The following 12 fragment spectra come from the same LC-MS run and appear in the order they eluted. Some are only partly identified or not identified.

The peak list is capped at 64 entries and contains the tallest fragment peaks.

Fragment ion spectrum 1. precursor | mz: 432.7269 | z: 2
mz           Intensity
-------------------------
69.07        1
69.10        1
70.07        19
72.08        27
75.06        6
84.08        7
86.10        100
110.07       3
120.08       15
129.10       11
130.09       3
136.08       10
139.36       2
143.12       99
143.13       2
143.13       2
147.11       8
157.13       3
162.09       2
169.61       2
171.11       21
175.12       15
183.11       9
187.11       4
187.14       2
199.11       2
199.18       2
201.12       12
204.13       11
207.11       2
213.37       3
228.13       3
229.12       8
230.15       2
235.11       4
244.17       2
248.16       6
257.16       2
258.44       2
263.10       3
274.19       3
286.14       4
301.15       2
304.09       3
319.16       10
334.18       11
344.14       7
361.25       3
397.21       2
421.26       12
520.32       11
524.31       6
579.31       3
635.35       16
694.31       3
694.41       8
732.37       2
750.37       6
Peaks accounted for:
72.08: imm. V
84.08: imm. K-NH3
86.10: imm. L/I
120.08: imm. F
129.10: y1-H2O
130.09: y1-NH3
143.12: a2
147.11: y1
171.11: b2
187.11: y2-NH3
201.12: int. LN[Deamidated]-CO
204.13: y2
229.12: int. LN[Deamidated]
235.11: int. DF-CO
263.10: int. DF
286.14: b3
301.15: y3-H2O
319.16: y3
397.21: y7++
579.31: y5
Shortlist:
  AVDFLN[Deamidated]GK | very high, 99%
Modifications: deamidation on N6
Error: +0.4 ppm
Matched intensity: 64%

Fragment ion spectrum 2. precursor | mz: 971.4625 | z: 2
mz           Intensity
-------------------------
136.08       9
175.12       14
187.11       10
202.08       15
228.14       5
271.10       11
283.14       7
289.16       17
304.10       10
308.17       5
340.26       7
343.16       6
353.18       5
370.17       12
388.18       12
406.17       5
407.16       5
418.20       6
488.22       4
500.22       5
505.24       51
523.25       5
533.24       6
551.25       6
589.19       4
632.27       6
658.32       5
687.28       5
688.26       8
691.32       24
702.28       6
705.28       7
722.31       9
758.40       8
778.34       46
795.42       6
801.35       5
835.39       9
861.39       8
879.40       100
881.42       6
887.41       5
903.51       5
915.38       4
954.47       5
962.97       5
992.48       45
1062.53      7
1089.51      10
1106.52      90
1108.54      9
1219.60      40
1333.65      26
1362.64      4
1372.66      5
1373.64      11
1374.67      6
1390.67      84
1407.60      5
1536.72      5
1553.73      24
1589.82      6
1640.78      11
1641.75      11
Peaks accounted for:
136.08: imm. Y
175.12: y1
187.11: b2
202.08: int. SN
228.14: int. NL
283.14: b3-H2O
289.16: y2
370.17: b4-H2O
388.18: b4
418.20: y3
505.24: y4
533.24: b5-H2O
658.32: y11-H2O++
691.32: y5
705.28: b7-NH3
722.31: b7
778.34: y6
835.39: b8
861.39: y7-H2O
879.40: y7
992.48: y8
1062.53: b10
1089.51: y9-NH3
1106.52: y9
1219.60: y10
1333.65: y11
1372.66: y12-H2O
1373.64: y12-NH3
1390.67: y12
1536.72: y13-NH3
1553.73: y13
1640.78: y14
Shortlist:
  VSNSYGNLNITSWSENR isolated at M+1 | very high, 99%
Modifications: none
Matched intensity: 79%

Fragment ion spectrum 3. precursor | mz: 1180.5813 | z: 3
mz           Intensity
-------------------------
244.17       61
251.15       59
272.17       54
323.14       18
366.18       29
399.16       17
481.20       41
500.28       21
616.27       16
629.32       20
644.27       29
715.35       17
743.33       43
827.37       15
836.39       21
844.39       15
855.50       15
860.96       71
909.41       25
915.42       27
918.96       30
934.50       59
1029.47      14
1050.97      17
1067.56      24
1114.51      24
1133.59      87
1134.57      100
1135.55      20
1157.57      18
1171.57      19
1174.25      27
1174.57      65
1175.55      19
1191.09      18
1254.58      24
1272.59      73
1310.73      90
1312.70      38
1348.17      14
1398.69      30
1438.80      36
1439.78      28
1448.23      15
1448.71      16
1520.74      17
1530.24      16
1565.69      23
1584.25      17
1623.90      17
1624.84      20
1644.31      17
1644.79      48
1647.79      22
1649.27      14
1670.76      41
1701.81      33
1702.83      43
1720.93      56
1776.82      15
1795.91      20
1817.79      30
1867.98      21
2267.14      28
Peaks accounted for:
244.17: y2
251.15: b2
366.18: b3
399.16: int. DPW
481.20: b4
500.28: y4
616.27: a5
629.32: y5
644.27: b5
715.35: a6
743.33: b6
827.37: b14-NH3++
844.39: b7
855.50: y7
860.96: y16++
909.41: b15++
915.42: b8
934.50: y17++
1029.47: b9
1114.51: b20++
1133.59: y20++
1157.57: b10
1174.25: parent-NH3+++
1191.09: y21++
1254.58: b11-H2O
1272.59: b11
1310.73: y11
1398.69: b25++
1438.80: y13
1520.74: y27-NH3++
1623.90: y15
1644.31: y29++
1647.79: b29++
1670.76: b14
1720.93: y16
1817.79: b15
1867.98: y17
Shortlist:
  HIDDYVTANKDPWDFPNAGAPTKEILEQQPK isolated at M+2 | very high, 99%
Modifications: none
Matched intensity: 61%

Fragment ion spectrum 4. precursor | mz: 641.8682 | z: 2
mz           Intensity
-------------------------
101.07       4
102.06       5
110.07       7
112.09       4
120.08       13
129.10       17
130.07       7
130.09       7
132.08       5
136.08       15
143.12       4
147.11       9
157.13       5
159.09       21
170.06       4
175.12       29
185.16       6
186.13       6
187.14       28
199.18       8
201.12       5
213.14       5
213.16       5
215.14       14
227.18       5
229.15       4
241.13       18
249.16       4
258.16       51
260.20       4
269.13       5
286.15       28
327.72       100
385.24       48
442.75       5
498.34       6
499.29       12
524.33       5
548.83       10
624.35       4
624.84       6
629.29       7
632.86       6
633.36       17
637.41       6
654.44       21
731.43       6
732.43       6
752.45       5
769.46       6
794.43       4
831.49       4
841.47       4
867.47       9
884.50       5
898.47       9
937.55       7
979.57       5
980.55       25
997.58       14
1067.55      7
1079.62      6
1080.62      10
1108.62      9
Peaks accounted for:
112.09: imm. R-NH3
159.09: imm. W
175.12: y1
185.16: int. VL-CO
213.16: int. VL
258.16: a2
286.15: b2
327.72: y5++
385.24: y6++
442.75: y7++
499.29: y8++
524.33: y4-NH3
548.83: y9++
629.29: b5
632.86: parent-H2O++
633.36: parent-NH3++
637.41: y5-NH3
654.44: y5
752.45: y6-NH3
769.46: y6
867.47: y7-NH3
884.50: y7
898.47: b7
979.57: y8-H2O
980.55: y8-NH3
997.58: y8
1079.62: y9-NH3
1080.62: a9
1108.62: b9
Shortlist:
  WVLDDIRPLR | very high, 99%
Modifications: none
Error: +1.9 ppm
Matched intensity: 65%
Peptide ends: one end was not made by the enzyme

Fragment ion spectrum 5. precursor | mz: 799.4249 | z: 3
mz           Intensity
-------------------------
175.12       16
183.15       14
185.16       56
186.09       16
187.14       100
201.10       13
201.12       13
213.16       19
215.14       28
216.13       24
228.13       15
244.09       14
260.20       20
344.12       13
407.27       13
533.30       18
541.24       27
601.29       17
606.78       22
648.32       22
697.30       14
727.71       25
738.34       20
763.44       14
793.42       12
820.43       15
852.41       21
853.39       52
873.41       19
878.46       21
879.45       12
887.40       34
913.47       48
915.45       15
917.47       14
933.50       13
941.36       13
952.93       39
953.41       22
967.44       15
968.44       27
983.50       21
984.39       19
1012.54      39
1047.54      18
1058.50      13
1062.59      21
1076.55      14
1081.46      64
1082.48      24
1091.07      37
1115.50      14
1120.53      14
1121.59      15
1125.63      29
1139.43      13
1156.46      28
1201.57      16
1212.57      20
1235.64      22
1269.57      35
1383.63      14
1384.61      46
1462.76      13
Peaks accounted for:
187.14: a2
215.14: b2
260.20: y2
407.27: y3
727.71: y18+++
763.44: y6
820.43: b7
878.46: y7
917.47: y15-NH3++
933.50: b8
983.50: y16++
1091.07: y18++
1121.59: y9
1462.76: y12
Shortlist:
  TLSKDQFLNLNDKDLNEFLK isolated at M+1 | very high, 99%
Modifications: none
Matched intensity: 23%

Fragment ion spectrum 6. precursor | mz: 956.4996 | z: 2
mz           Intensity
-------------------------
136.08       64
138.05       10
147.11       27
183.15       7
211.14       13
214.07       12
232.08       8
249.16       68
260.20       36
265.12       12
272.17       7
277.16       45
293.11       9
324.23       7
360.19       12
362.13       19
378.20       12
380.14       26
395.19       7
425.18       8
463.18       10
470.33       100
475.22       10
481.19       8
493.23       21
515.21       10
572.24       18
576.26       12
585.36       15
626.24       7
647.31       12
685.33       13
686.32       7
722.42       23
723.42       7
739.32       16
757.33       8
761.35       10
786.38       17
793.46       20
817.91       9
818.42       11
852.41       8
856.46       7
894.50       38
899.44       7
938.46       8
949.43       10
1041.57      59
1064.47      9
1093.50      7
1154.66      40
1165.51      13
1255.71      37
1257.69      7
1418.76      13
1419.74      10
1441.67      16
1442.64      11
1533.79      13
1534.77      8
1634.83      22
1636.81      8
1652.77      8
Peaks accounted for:
136.08: imm. Y
147.11: y1
183.15: int. PI-CO
211.14: int. PI
249.16: a2
260.20: y2
265.12: int. YT
277.16: b2
324.23: int. PIL
360.19: b3-H2O
362.13: int. YTD-H2O
378.20: b3
380.14: int. YTD
425.18: int. TAHD
470.33: y4
475.22: b4-H2O
481.19: int. TDYT
493.23: b4
585.36: y5
722.42: y6
739.32: b6-H2O
757.33: b6
793.46: y7
852.41: b7-H2O
894.50: y8
1041.57: y9
1154.66: y10
1255.71: y11
1418.76: y12
1441.67: b12
1533.79: y13
1634.83: y14
Shortlist:
  IYTDYTLFTAHDPILK isolated at M+1 | very high, 99%
Modifications: none
Matched intensity: 73%

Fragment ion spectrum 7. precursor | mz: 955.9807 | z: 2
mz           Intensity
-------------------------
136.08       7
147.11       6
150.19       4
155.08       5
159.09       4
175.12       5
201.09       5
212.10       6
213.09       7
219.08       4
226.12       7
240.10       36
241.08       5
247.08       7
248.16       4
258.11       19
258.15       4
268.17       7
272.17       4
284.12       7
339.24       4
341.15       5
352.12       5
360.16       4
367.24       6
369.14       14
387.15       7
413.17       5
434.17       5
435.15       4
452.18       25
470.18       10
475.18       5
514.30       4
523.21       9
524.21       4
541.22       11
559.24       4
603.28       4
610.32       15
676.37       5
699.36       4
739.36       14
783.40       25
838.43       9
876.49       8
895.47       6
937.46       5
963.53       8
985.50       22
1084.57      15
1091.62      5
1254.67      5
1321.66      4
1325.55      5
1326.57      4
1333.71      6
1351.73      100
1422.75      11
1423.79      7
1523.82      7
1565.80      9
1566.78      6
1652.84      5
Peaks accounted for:
147.11: y1
155.08: int. PG
226.12: int. APG
240.10: b2-H2O
241.08: b2-NH3
248.16: y2
258.11: b2
268.17: int. PGL
367.24: int. PGLV
369.14: b3-H2O
387.15: b3
470.18: b4-H2O
514.30: int. PGLVF
541.22: b5-H2O
559.24: b5
610.32: y6
676.37: y13++
739.36: y7
838.43: y8
985.50: y9
1084.57: y10
1254.67: y12
1333.71: y13-H2O
1351.73: y13
1422.75: y14
1523.82: y15
1652.84: y16
Shortlist:
  EQETAPGLVFVEGGTFTK isolated at M+1 | very high, 99%
Modifications: none
Matched intensity: 60%

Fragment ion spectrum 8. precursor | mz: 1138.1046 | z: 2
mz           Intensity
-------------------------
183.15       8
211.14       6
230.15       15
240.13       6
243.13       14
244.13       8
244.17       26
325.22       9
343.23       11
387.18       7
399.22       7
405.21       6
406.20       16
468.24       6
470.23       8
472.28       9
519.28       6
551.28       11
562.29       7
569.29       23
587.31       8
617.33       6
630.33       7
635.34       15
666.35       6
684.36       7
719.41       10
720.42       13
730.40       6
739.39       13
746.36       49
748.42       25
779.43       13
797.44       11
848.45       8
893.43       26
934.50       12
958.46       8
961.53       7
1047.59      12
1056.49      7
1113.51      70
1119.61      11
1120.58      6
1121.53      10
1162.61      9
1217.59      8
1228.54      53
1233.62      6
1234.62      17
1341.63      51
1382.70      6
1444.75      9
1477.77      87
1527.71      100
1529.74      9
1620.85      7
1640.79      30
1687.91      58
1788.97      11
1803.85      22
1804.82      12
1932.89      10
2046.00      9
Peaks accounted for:
244.13: b3
244.17: y2
387.18: int. GSLE
405.21: int. QYL
468.24: b5-H2O
569.29: b6-H2O
587.31: b6
617.33: y11++
666.35: b7-H2O
684.36: b7
719.41: y6
739.39: y13++
779.43: b8-H2O
797.44: b8
848.45: y7
961.53: y8
1119.61: y10
1477.77: y13
1687.91: y15
1788.97: y16
Shortlist:
  VGSLETPIPFNSALEAQYLPK isolated at M+1 | very high, 99%
Modifications: none
Matched intensity: 30%

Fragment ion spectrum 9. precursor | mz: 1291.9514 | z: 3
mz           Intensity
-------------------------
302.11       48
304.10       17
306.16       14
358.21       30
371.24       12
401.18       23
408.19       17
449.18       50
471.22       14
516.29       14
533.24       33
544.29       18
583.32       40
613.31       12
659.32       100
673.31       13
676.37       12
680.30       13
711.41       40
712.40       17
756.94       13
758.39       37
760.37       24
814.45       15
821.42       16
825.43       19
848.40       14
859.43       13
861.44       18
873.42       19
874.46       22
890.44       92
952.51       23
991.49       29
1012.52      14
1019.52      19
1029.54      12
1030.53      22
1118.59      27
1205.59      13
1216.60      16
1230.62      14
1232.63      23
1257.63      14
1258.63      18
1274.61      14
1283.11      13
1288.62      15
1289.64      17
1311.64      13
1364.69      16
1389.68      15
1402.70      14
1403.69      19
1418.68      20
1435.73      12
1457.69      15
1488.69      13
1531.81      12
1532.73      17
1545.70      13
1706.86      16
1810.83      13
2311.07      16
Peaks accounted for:
358.21: int. PLF
401.18: int. WDV
408.19: b3
449.18: int. FWD
533.24: y4
544.29: int. PLFW
659.32: int. PLFWD
680.30: y5
758.39: int. PLFWDV
848.40: b15++
861.44: b7
873.42: y7-NH3
890.44: y7
991.49: y8
1019.52: b9
1118.59: b10
1232.63: b11
1289.64: b12
1418.68: b13
1488.69: y13-NH3
1532.73: b14
1545.70: y14-NH3
1810.83: b16
2311.07: b22
Shortlist:
  MIYPVKESAVNGENYDAASSAIGGDQLTTPLFWDVN isolated at M+1 | high, 90%
Modifications: none
Matched intensity: 49%

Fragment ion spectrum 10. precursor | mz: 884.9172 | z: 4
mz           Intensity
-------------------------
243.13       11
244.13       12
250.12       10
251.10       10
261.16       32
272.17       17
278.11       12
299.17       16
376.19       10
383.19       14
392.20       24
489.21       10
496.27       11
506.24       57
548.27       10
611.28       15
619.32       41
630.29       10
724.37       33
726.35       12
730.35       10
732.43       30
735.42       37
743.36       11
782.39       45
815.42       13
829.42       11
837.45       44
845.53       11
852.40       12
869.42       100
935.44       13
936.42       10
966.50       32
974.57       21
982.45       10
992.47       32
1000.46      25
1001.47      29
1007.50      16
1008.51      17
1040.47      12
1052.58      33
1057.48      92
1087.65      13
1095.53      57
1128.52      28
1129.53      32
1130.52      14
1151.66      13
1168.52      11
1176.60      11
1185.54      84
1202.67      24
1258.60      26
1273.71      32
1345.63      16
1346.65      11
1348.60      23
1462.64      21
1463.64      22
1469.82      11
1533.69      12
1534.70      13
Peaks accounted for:
243.13: int. IE
244.13: y2-NH3
250.12: int. NY-CO
251.10: int. YS
261.16: y2
278.11: int. NY
299.17: int. ANL
392.20: y3
489.21: y4-NH3
506.24: y4
548.27: b9++
611.28: b5
619.32: y5
724.37: b6
782.39: y6
837.45: b7
852.40: y7-NH3
869.42: y7
935.44: b17-H2O++
966.50: b8
982.45: y8-H2O
992.47: b18-NH3++
1000.46: y8
1040.47: y9-NH3
1057.48: y9
1095.53: b9
1128.52: y10
1129.53: y22-H2O++
1168.52: y11-NH3
1185.54: y11
1258.60: b10
1345.63: b11
1348.60: y12
1462.64: y13
1463.64: y13 iso1
1533.69: y14
1534.70: y14 iso1
Shortlist:
  YGFKDIIEEYSGTQAANLANYGAGMSYLNMNK isolated at M+3 | moderate, 65%
  YGFKDIIEEYSGTQ[Deamidated]AANLANYGAGMSYLNMNK isolated at M+2 | very low, 20%
  YGFKDIIEEYSGTQAAN[Deamidated]LANYGAGMSYLNMNK isolated at M+2 | very low, 10%
Either deamidation, or the instrument picked a heavier isotope.

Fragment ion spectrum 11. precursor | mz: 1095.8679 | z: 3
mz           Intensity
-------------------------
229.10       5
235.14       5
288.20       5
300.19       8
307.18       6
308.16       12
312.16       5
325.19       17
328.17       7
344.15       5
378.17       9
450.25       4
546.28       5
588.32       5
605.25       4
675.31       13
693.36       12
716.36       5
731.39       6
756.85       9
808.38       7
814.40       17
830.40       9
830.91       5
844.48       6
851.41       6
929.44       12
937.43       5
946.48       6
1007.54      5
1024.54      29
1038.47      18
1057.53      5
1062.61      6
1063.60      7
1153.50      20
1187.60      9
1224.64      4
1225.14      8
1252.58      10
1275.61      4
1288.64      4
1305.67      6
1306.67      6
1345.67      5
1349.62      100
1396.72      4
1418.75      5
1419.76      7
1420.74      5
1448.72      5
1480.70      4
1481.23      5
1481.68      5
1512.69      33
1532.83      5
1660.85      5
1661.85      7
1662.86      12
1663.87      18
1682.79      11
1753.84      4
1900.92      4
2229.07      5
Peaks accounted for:
229.10: int. PM
288.20: y2
307.18: b3-H2O
308.16: b3-NH3
312.16: int. PVD
325.19: b3
328.17: int. PMV
546.28: int. PMVFA
675.31: y11++
693.36: y5
756.85: y12++
808.38: y6
929.44: b9
937.43: y7
1038.47: y8
1057.53: b10
1153.50: y9
1252.58: y10
1349.62: y11
1480.70: y26++
1512.69: y12
1682.79: y14
1753.84: y15
1900.92: y16
Shortlist:
  NPIGGFEDVKPMVFAGIYPVDTEDFEELR isolated at M+1 | very high, 99%
Modifications: none
Matched intensity: 54%

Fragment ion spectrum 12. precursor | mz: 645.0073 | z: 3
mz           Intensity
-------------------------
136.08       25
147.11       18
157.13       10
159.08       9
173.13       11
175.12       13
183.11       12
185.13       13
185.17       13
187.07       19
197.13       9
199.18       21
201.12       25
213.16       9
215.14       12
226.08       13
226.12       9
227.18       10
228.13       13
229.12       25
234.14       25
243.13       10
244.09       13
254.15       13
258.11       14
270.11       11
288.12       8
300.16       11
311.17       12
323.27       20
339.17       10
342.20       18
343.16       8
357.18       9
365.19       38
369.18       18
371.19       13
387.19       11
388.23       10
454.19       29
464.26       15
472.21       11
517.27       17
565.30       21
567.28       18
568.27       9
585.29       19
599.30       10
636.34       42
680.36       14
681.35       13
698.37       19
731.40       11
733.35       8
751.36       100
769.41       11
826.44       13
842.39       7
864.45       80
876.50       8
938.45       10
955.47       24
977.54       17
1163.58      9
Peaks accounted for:
147.11: y1
157.13: int. LA-CO
159.08: int. GE-CO
173.13: int. TV-CO
183.11: int. TV-H2O
185.13: int. LA
187.07: int. GE
199.18: int. LL-CO
201.12: int. TV
215.14: int. EI-CO
226.08: b2-H2O
227.18: int. LL
228.13: int. NI
229.12: int. ID
234.14: y2
243.13: int. EI
244.09: b2
258.11: int. AGE
270.11: int. DAT-H2O
288.12: int. DAT
300.16: int. GEI
339.17: b3-H2O
342.20: int. IDL
343.16: int. NID
357.18: b3
365.19: y3
371.19: int. LAGE
387.19: int. DATV
454.19: b4-H2O
464.26: y4
472.21: b4
565.30: y5
567.28: b5-H2O
568.27: b5-NH3
585.29: b5
636.34: y6
680.36: b6-H2O
681.35: b6-NH3
698.37: b6
733.35: y7-H2O
751.36: y7
769.41: b7
826.44: b8
864.45: y8
938.45: b9-NH3
955.47: b9
977.54: y9
1163.58: y11
Shortlist:
  ENIDLLAGEIIDATVMSK isolated at M+1 | very high, 99%
Modifications: none
Matched intensity: 81%

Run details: Biological source: Maribacter sp. MAR_2009_72. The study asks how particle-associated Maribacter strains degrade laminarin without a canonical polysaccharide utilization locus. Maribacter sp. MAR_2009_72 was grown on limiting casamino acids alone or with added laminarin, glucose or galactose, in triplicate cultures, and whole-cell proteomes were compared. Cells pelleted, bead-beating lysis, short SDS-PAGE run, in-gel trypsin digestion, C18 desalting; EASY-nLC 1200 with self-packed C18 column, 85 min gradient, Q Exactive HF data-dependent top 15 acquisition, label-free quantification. Recorded for this sample: strain: MAR_2009_72 (DSM 29384); material: cells; medium: HaHa_100V with 0.3 g/L casamino acids; treatment: galactose; dose: 2 g/L; time: harvest at OD600 0.25. The digestion used trypsin. Precursors were fragmented using HCD; instrument: Q Exactive HF.